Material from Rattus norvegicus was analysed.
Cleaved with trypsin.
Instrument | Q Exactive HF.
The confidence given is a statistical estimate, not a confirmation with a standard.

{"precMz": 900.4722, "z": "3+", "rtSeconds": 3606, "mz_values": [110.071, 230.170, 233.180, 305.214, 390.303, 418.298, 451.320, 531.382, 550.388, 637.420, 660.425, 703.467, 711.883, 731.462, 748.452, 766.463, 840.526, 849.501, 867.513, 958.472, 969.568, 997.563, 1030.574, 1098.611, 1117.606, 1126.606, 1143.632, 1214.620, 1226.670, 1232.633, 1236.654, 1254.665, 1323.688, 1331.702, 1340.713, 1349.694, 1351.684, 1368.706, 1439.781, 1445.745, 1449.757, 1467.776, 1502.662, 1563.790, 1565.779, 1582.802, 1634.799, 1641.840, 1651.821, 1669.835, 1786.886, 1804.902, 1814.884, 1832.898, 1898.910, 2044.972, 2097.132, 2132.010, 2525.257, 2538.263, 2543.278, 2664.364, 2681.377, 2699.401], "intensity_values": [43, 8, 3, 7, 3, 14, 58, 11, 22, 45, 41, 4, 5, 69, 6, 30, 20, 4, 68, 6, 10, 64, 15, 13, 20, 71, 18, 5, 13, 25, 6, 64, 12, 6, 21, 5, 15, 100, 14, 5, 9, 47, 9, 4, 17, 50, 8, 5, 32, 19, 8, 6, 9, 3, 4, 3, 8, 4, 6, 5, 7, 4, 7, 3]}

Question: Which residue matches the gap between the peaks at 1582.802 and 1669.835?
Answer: The gap comes to 87.033. The residue that fits is serine (S), residue mass 87.032.

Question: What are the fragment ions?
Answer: H immonium at 110.07; tag ion at 305.21; a_1 at 390.30; b_1 at 418.30; y_1 at 451.32; b_2 at 531.38; y_2 at 550.39; y_3 at 637.42; b_3 at 660.43; a_4 at 703.47; b_4 at 731.46; y_4-H2O at 748.45; y_4 at 766.46; y_5-H2O at 849.50; y_5 at 867.51; b_14-H2O++ at 958.47; a_6 at 969.57; b_6 at 997.56; y_6 at 1030.57; a_7 at 1098.61; y_7 at 1117.61; b_7 at 1126.61; y_8-H2O at 1214.62; a_8 at 1226.67; y_8 at 1232.63; b_8-H2O at 1236.65; b_8 at 1254.67; y_9 at 1331.70; a_9 at 1340.71; b_9-NH3 at 1351.68; b_9 at 1368.71; a_10 at 1439.78; y_10 at 1445.75; b_10-H2O at 1449.76; b_10 at 1467.78; b_11-NH3 at 1565.78; b_11 at 1582.80; a_12 at 1641.84; b_12-H2O at 1651.82; b_12 at 1669.84; a_13 at 1804.90; b_13-H2O at 1814.88; b_13 at 1832.90; b_15-H2O at 2044.97; b_16-H2O at 2132.01; p at 2699.40

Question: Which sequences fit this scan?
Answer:
* [+304.2071]-LLEAHEEQNVDSYTESVK[+304.2071], probability 99%

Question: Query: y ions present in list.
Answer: y1, y2, y3, y4, y5, y6, y7, y8, y9 and y10.

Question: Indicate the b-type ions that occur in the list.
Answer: b1, b2, b3, b4, b6, b7, b8, b9, b10, b11, b12 and b13.